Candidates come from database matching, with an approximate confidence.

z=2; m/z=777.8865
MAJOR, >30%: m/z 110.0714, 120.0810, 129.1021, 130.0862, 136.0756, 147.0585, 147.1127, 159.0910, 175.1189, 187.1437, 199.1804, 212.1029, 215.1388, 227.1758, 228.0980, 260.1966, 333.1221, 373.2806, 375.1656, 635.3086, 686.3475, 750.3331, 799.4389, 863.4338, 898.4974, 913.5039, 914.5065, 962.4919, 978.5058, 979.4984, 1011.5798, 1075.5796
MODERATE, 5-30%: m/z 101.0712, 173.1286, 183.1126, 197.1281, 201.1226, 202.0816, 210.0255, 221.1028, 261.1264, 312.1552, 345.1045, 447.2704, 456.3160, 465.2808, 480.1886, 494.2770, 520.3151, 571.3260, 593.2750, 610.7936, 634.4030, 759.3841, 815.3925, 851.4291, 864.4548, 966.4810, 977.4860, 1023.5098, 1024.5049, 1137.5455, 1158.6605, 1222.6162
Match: TGC[Propionamide]FIVIDAM[Oxidation]LER, probability 65%
Annotation: 175.1189 (y1+), 635.3086 (y5+), 750.3331 (y6+), 863.4338 (y7+), 962.4919 (y8+), 1075.5796 (y9+), 333.1221 (b3+), 480.1886 (b4+), 593.2750 (b5+), 686.3475 (y6-CH4SO+), 898.4974 (y8-CH4SO+), 1011.5798 (y9-CH4SO+), 120.0810 (imm. F)

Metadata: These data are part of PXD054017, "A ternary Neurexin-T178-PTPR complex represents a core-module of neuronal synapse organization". Organisms in this study: Mus musculus and Rattus norvegicus. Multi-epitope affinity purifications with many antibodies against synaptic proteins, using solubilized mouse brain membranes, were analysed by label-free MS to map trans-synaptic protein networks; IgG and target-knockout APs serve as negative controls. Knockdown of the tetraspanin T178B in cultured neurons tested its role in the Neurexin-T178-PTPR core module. The protease used was trypsin.